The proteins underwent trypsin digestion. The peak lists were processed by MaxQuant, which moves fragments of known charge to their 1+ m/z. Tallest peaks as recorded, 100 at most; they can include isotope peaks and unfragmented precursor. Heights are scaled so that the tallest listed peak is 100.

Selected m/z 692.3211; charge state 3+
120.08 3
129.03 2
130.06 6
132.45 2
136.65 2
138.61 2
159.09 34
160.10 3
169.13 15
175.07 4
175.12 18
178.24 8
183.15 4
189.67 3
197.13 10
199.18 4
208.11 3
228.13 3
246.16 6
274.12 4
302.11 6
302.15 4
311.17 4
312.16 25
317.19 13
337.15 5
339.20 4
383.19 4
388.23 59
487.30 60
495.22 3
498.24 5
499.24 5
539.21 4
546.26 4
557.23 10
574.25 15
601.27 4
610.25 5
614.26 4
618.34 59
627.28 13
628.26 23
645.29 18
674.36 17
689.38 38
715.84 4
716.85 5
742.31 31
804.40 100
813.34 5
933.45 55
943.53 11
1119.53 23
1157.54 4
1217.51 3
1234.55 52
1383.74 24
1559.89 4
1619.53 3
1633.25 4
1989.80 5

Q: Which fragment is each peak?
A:
175.12 y1 +R
246.16 y2 +A
317.19 y3 +A
388.23 y4 +A
487.30 y5 +V
618.34 y6 +M
689.38 y7 +A
804.40 y8 +D
933.45 y9 +E
1119.53 y10 +W
1234.55 y11 +D
715.84 y13++ +PV
574.25 b6
645.29 b7 +A
557.23 b6-NH3
627.28 b7-H2O
628.26 b7-NH3
175.07 a2
169.13 internal PV-CO
197.13 internal PV
274.12 internal DW-CO
302.11 internal DW
302.15 internal AMV
312.16 internal PVD
383.19 internal APVD
742.31 internal PVDWED
159.09 Imm-W
160.10 Imm-W iso1

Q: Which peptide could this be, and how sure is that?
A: DSSGNLAPVDWEDAMVAAAR, firm

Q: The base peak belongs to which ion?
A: The peak at m/z 804.40 is the ion y8, which here means the last 8 residues (DAMVAAAR), charge 1+.

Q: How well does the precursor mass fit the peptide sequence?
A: The m/z should be 692.3215 in theory, so the error is -0.5 ppm.

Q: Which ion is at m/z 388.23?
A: The annotation at m/z 388.23 is y4, which stands for the last 4 residues (AAAR), charge 1+.